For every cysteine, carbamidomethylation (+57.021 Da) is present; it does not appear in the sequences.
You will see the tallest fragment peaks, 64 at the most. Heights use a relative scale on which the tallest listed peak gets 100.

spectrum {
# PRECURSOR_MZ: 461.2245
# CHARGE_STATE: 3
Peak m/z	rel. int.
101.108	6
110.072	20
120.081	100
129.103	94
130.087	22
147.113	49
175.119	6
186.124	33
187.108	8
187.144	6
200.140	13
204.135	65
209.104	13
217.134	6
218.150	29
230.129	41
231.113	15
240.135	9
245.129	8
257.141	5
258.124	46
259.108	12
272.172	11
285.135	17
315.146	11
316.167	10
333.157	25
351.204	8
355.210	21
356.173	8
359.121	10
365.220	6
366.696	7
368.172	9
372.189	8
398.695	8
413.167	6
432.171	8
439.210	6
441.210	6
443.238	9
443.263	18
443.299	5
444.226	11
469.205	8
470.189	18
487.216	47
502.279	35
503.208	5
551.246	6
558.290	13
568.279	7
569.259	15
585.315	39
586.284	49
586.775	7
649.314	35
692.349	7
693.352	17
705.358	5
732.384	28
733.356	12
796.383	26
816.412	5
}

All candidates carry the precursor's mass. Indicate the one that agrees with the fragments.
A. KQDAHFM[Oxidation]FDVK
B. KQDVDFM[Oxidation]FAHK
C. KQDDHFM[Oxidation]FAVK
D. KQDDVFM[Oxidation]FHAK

The answer is KQDDVFM[Oxidation]FHAK, option D.

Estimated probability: 99%
Explained peaks: 147.113 y1+ +K, 218.150 y2+ +A, 355.210 y3+ +H, 502.279 y4+ +F, 649.314 y5+ +M[Oxidation], 796.383 y6+ +F, 398.695 y6++, 372.189 b3+ +KQD, 487.216 b4+ +D, 586.284 b5+ +V, 733.356 b6+ +F, 129.103 y1-H2O+, 130.087 y1-NH3+, 200.140 y2-H2O+, 585.315 y5-CH4SO+, 732.384 y6-CH4SO+, 366.696 y6-CH4SO++, 240.135 b2-NH3+, 120.081 b2-H2O++, 469.205 b4-H2O+, 470.189 b4-NH3+, 568.279 b5-H2O+, 569.259 b5-NH3+, 285.135 b5-NH3++, 101.108 a1+, 558.290 a5+, 705.358 a6+, 209.104 int. HA, 356.173 int. FHA, 359.121 int. QDD, 432.171 int. M[Oxidation]FH, 503.208 int. M[Oxidation]FHA, 110.072 Imm-H